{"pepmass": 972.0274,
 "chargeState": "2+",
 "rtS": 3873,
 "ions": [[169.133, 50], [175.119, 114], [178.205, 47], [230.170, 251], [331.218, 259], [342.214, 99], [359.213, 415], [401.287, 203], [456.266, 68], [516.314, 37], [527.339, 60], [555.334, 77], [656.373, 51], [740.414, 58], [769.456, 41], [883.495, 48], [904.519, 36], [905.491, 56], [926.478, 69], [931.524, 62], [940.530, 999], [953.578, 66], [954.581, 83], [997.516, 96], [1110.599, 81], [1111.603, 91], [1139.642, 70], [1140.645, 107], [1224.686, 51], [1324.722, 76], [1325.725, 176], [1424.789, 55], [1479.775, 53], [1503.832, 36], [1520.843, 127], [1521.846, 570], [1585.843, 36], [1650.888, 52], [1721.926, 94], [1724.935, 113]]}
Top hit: (+229.16)-EPVGQGEALLGM(+15.99)DLLR [99%]
Formula: C81[13C]4H144N21[15N]O27S; Theoretical neutral mass: 1942.0397 Da; Precursor error: +0.3 ppm; Explained intensity: 45%; Cleavages seen: 10 of 15; Observed mass: 1942.040 Da
What each peak is:
  359.213 b1
  331.218 a1
  230.170 cleaved tag
  401.287 y3
  1520.843 y15-CH4SO
  175.119 y1
  997.516 b8
  1111.603 b9 M+1
  1110.599 b9
  555.334 b3
  1324.722 y13-CH4SO
  1139.642 y11-CH4SO
  926.478 b7
  456.266 b2
  953.578 y9-CH4SO
  527.339 a3
  740.414 b5
  656.373 y6-CH4SO
  769.456 y7-CH4SO
  516.314 y4

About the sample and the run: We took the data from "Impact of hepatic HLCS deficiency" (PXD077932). This one is from Mus musculus. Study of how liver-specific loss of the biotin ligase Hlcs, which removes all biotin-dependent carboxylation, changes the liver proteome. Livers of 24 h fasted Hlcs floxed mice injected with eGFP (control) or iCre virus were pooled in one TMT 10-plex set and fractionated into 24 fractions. The sample: run type: fraction series; material: liver; genotype: Hlcs floxed; time: 24 h fasted; tmt mix: eGFP-injected control and iCre-injected Hlcs liver knockout; fraction: 16. The protease here was trypsin. MS/MS on Orbitrap Fusion Lumos, fragmentation by HCD.